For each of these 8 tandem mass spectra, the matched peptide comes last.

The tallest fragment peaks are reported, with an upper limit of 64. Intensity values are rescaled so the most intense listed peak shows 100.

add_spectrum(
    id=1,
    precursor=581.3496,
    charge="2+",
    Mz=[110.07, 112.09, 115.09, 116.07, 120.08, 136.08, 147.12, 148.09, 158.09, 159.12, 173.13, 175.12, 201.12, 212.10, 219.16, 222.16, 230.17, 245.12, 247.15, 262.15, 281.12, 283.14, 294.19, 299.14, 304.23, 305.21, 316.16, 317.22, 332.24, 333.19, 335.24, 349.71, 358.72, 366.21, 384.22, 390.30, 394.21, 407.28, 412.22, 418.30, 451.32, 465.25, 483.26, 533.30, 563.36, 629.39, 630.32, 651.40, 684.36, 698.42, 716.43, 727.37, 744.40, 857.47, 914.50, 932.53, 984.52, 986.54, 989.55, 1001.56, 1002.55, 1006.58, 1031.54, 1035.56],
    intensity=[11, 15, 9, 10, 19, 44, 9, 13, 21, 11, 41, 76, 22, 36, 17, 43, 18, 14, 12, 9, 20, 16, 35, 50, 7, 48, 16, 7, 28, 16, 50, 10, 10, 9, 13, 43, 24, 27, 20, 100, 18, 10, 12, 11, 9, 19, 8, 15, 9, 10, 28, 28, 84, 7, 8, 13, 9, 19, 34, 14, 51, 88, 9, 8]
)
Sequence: [TMTpro]-LPNSIASR (confidence 99%)
Fragment annotation: b1 (418.30), y7 (744.40), y1 (175.12), internal-PNS (299.14), tag ion (305.21), a1 (390.30), b4 (716.43), y7-NH3 (727.37), y1-NH3 (158.09), internal-PNS-H2O (281.12), internal-PNSI (412.22), b3 (629.39), y3-NH3 (316.16), y3 (333.19), Imm-R-NH3 (112.09), y2-NH3 (245.12), internal-PNSIA (483.26), y5 (533.30), b4-H2O (698.42), y2 (262.15), y6-NH3 (630.32)

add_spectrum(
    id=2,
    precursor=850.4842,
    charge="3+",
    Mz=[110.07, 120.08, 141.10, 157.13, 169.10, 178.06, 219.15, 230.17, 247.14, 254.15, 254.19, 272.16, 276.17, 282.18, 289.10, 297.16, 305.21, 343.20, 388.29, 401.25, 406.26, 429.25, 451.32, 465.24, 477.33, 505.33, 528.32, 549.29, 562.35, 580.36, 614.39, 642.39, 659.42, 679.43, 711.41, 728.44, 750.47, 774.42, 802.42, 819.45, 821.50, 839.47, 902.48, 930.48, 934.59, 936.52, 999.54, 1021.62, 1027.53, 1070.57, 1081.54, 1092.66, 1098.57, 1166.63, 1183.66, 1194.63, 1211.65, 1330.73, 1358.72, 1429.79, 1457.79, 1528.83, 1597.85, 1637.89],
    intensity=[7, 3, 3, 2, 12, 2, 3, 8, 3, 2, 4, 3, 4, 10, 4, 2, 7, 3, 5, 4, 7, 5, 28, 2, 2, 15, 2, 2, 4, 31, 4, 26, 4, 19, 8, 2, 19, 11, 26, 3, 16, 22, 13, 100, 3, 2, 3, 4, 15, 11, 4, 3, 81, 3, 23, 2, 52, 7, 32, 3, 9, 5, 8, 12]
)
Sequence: [TMTpro]-TVHC[Carbamidomethyl]QPAIFVASLAAVEK[TMTpro] (confidence 99%)
Fragment annotation: b5 (930.48), b7 (1098.57), b8 (1211.65), b9 (1358.72), y2 (580.36), y1 (451.32), b3 (642.39), b4 (802.42), a8 (1183.66), y4 (750.47), y3 (679.43), y5 (821.50), b6 (1027.53), b2 (505.33), a5 (902.48), internal-PA (169.10), a7 (1070.57), a4 (774.42), internal-PAI (282.18), b10 (1457.79), b12-H2O (1597.85), a9 (1330.73), Imm-H (110.07), b1 (406.26), tag ion (305.21), internal-PAIF (429.25), b11 (1528.83), internal-C[Carbamidomethyl]Q (289.10), y2-H2O (562.35), a3 (614.39), y7 (1021.62), b7-NH3 (1081.54), a6 (999.54), y8 (1092.66), Imm-F (120.08), internal-PA-CO (141.10), internal-ASLA (343.20), internal-ASL (272.16), internal-FV-CO (219.15), y6 (934.59), internal-FV (247.14), a10 (1429.79), internal-QPA (297.16), internal-PAIFV (528.32), a2 (477.33), internal-ASL-H2O (254.15), b8-NH3 (1194.63)

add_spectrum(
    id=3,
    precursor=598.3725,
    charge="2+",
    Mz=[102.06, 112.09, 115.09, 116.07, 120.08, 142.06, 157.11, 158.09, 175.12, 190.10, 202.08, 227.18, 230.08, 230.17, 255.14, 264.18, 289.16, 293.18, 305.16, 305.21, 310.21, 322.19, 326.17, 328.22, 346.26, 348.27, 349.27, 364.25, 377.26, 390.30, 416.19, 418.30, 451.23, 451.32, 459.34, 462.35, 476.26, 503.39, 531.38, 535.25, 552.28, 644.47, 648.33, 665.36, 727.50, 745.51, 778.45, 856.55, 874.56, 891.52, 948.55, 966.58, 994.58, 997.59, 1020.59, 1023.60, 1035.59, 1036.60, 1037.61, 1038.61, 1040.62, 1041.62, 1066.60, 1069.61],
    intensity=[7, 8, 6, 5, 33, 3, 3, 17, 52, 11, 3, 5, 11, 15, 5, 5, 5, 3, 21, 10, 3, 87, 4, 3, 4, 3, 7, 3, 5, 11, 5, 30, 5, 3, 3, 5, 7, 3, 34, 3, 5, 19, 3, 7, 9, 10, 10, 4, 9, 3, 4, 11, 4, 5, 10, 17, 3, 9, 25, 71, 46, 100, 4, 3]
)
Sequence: [TMTpro]-LLLTEFR (confidence 99%)
Fragment annotation: y2 (322.19), y1 (175.12), b2 (531.38), Imm-F (120.08), b1 (418.30), y2-NH3 (305.16), b3 (644.47), y1-NH3 (158.09), a1 (390.30), y6 (778.45), tag ion (305.21), b4 (745.51), b4-H2O (727.50), b5 (874.56), Imm-R-NH3 (112.09), Imm-E (102.06), y5 (665.36), y4 (552.28), y3 (451.23), internal-LL (227.18), b5-H2O (856.55), y1-H2O (157.11), internal-LLT (328.22), a2 (503.39), y4-NH3 (535.25), y5-NH3 (648.33), internal-LLT-H2O (310.21)

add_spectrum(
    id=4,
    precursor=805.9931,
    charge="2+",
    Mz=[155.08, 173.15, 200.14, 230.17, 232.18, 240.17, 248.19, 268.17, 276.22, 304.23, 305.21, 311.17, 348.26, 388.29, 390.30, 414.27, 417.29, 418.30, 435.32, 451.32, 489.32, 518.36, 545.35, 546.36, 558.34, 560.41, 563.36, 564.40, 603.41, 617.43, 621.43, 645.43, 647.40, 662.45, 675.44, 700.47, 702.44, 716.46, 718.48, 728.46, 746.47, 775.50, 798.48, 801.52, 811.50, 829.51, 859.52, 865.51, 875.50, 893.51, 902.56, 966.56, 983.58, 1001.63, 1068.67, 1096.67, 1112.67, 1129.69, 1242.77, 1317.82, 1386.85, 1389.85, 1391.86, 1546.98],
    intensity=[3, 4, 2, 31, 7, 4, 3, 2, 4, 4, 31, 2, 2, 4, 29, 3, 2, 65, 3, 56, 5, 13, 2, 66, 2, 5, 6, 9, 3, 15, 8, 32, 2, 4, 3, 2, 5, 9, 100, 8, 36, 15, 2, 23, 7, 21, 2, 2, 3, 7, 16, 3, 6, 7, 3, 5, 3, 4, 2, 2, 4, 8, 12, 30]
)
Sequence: [TMTpro]-LQVTM[Oxidation]PGIK[TMTpro] (confidence 99%)
Fragment annotation: y4 (718.48), b2 (546.36), b1 (418.30), y1 (451.32), b4 (746.47), b3 (645.43), tag ion (305.21), a1 (390.30), y5-CH4SO (801.52), b5-CH4SO (829.51), y6-CH4SO (902.56), a3 (617.43), a2 (518.36), y2 (564.40), y3 (621.43), b4-H2O (728.46), b5 (893.51), y7-CH4SO (1001.63), b7-CH4SO (983.58), b8-CH4SO (1096.67), y8-CH4SO (1129.69), y6 (966.56), internal-PG (155.08), y3-H2O (603.41), b5-H2O (875.50), y5 (865.51), y4-H2O (700.47), internal-PGI (268.17)

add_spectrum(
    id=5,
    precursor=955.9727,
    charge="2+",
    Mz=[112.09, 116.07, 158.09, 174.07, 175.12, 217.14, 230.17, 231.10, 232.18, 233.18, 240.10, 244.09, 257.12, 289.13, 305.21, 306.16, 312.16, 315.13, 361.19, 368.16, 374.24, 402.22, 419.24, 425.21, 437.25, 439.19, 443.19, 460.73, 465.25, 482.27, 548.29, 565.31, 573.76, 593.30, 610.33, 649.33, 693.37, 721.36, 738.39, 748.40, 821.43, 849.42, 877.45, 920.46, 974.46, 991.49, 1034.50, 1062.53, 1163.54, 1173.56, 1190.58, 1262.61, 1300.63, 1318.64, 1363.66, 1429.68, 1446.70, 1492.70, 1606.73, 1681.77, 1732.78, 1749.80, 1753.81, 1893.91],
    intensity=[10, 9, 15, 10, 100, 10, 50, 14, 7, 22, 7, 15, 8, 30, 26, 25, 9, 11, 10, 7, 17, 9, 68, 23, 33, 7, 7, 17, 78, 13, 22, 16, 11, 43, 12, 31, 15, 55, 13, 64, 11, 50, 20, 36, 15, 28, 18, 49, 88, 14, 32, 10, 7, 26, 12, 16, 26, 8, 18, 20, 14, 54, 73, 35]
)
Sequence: [TMTpro]-C[Carbamidomethyl]QQQANEVTEIMR (confidence 99%)
Fragment annotation: y1 (175.12), b7 (1163.54), b1 (465.25), y3 (419.24), y6 (748.40), b3 (721.36), b4 (849.42), y9 (1062.53), b2 (593.30), b5 (920.46), a1 (437.25), y10 (1190.58), y5 (649.33), y2-NH3 (289.13), y8 (991.49), y11 (1318.64), tag ion (305.21), y12 (1446.70), y2 (306.16), y4 (548.29), y7 (877.45), b6 (1034.50), a2 (565.31), y12-NH3 (1429.68), internal-NE (244.09), y8-NH3 (974.46), y1-NH3 (158.09), a3 (693.37), y10-NH3 (1173.56), internal-TE (231.10), b9 (1363.66), internal-ANE (315.13), a4 (821.43), b8 (1262.61), Imm-R-NH3 (112.09), y3-NH3 (402.22), internal-QQ (257.12), b10 (1492.70), internal-QANE (443.19), y11-H2O (1300.63)

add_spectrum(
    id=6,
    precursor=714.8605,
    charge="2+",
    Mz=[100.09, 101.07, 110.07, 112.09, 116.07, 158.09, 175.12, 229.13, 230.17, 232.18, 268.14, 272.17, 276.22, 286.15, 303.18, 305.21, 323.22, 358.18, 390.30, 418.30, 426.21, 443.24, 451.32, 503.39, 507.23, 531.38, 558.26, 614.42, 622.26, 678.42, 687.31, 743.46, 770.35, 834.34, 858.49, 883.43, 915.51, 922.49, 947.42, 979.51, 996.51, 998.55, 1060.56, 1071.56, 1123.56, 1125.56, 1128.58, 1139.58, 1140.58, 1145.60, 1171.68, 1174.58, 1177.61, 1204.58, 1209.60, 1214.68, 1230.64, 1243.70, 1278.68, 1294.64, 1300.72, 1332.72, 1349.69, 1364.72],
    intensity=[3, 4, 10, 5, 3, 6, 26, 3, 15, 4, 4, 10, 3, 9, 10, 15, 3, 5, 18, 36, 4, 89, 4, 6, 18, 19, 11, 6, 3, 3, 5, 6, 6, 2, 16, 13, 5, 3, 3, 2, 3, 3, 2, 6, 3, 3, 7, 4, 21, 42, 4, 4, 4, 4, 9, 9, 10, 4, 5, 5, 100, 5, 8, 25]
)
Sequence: [TMTpro]-LLM[Oxidation]EDGM[Oxidation]QR (confidence 99%)
Fragment annotation: y4-CH4SO (443.24), b1 (418.30), y1 (175.12), b2 (531.38), a1 (390.30), y4 (507.23), b5-CH4SO (858.49), tag ion (305.21), y5-CH4SO (558.26), y2 (303.18), y2-NH3 (286.15), b3-CH4SO (614.42), a2 (503.39), y1-NH3 (158.09), b4-CH4SO (743.46), b6-CH4SO (915.51), y6-CH4SO (687.31), Imm-R-NH3 (112.09), Imm-Q (101.07), b5 (922.49), y8-CH4SO (947.42), b3 (678.42), y5 (622.26), b6 (979.51), y7-CH4SO (834.34)

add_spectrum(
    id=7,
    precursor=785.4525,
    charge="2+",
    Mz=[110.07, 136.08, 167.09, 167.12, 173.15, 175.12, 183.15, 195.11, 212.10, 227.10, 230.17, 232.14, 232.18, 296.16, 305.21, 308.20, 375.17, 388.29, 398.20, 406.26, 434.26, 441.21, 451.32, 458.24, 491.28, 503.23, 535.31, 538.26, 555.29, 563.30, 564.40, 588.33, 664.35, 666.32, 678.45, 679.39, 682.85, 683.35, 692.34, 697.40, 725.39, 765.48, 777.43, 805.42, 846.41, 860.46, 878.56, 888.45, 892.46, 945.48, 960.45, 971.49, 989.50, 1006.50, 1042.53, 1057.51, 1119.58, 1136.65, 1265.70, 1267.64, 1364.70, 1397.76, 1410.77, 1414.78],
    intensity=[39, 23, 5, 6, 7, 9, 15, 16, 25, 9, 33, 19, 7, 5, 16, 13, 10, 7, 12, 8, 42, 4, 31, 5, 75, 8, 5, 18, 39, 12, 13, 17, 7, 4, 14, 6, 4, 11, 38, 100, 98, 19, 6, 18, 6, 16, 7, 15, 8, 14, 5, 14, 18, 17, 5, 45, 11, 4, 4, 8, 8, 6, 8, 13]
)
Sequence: [TMTpro]-EEEISNLK[TMTpro] (confidence 99%)
Fragment annotation: b1 (434.26), b3 (692.34), y1 (451.32), y4 (765.48), b4 (805.42), b6 (1006.50), tag ion (305.21), y3 (678.45), y2 (564.40), b2 (563.30), b7 (1119.58), a1 (406.26), b5 (892.46), a3 (664.35), y5 (878.56), a4 (777.43), a2 (535.31), y7 (1136.65)

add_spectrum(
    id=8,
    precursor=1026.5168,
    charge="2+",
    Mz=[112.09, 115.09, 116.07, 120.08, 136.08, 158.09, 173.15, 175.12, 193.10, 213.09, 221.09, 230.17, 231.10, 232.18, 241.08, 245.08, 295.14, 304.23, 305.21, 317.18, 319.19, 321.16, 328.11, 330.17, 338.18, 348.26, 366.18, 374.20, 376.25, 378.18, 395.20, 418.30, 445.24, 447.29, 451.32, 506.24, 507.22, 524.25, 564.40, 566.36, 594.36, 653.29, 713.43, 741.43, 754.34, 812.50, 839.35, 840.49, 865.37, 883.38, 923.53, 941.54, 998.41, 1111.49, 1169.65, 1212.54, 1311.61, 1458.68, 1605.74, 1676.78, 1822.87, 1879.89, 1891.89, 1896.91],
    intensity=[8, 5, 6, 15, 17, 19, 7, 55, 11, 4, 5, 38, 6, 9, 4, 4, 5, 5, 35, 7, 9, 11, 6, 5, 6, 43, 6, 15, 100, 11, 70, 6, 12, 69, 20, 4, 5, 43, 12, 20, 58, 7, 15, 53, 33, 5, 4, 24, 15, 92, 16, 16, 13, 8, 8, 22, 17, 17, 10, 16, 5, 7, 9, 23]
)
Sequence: [TMTpro]-AAFFVTLDETEEGYR (confidence 99%)
Fragment annotation: b1 (376.25), y7 (883.38), y3 (395.20), b2 (447.29), b3 (594.36), y1 (175.12), b4 (741.43), y4 (524.25), a1 (348.26), tag ion (305.21), y6 (754.34), b5 (840.49), y10 (1212.54), a3 (566.36), y1-NH3 (158.09), y12 (1458.68), Imm-Y (136.08), y11 (1311.61), y14 (1676.78), b6 (941.54), b6-H2O (923.53), a4 (713.43), y7-H2O (865.37), Imm-F (120.08), y8 (998.41), internal-GY-CO (193.10), y3-NH3 (378.18), y2-NH3 (321.16), y13 (1605.74), y9 (1111.49), Imm-R-NH3 (112.09), b8 (1169.65), y5 (653.29), y2 (338.18), internal-AFF (366.18), internal-ET (231.10), y4-NH3 (507.22), a5 (812.50), internal-GY (221.09), internal-TLD (330.17), internal-FF (295.14), internal-DE (245.08), internal-ET-H2O (213.09), y4-H2O (506.24)

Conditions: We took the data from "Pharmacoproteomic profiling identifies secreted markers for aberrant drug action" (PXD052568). The sample originates from Homo sapiens. The study profiled the effects of 46 drugs and 8 tool compounds with different levels of liver-injury concern on the secretome of HepaRG hepatocyte-like cells, using TMT-based proteomics. Intracellular thermal proteome profiling was used to link dysregulated mechanisms to extracellular markers. Proteins were digested with trypsin.